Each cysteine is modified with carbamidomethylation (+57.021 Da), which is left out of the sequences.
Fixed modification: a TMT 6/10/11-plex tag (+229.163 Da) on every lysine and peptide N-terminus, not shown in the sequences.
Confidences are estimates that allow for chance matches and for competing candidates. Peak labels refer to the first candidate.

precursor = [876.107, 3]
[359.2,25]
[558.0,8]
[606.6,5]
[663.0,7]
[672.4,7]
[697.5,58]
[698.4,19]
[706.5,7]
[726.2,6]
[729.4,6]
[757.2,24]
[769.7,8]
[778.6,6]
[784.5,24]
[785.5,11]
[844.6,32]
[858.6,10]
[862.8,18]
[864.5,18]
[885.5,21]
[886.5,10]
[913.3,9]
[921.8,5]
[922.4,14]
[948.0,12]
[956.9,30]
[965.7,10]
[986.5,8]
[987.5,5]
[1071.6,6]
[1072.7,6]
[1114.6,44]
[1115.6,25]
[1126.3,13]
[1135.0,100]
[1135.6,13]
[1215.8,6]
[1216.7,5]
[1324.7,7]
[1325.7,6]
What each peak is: 359.2 -> y3, 558.0 -> b9++, 663.0 -> b11++, 672.4 -> b5, 697.5 -> y6, 698.4 -> y6 13C, 706.5 -> b12++, 729.4 -> b6, 757.2 -> y14++, 769.7 -> b14-H2O++, 778.6 -> b14++, 784.5 -> y7, 785.5 -> y7 13C, 858.6 -> b7, 885.5 -> y8, 886.5 -> y8 13C, 922.4 -> b16++, 965.7 -> b17++, 986.5 -> b8, 987.5 -> b8 13C, 1071.6 -> y9, 1114.6 -> b9, 1115.6 -> b9 13C, 1135.0 -> b20++, 1215.8 -> y11, 1216.7 -> y11 13C, 1324.7 -> b11, 1325.7 -> b11 13C
ID: AEGGQGEQQPLSGSWTSPQLPSR
Est. probability: 99%
Modified residues: only the fixed ones; Formula: C109[13C]4H177N32[15N]O39; Theoretical neutral mass: 2625.2986 Da; Backbone bonds with an ion: 12 of 22; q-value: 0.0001; Residues whose order the peaks leave open: A1-Q5, P10-L11, G13-S14, P18-L20, P21-R23

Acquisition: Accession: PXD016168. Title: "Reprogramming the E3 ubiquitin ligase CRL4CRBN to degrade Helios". The sample derives from Homo sapiens. Conditions of this sample: run type: fraction series; strain: Jurkat; material: cells; health: T-cell acute lymphoblastic leukemia cell line; time: 4 hours; tmt channels: vehicle (DMSO) x3, ALV1 1 µM, ALV2 1 µM; fraction: 11. Digest: trypsin. Spectra were recorded on Orbitrap Fusion Lumos using CID fragmentation. Low-resolution MS/MS; allow 0.5 m/z on fragment masses.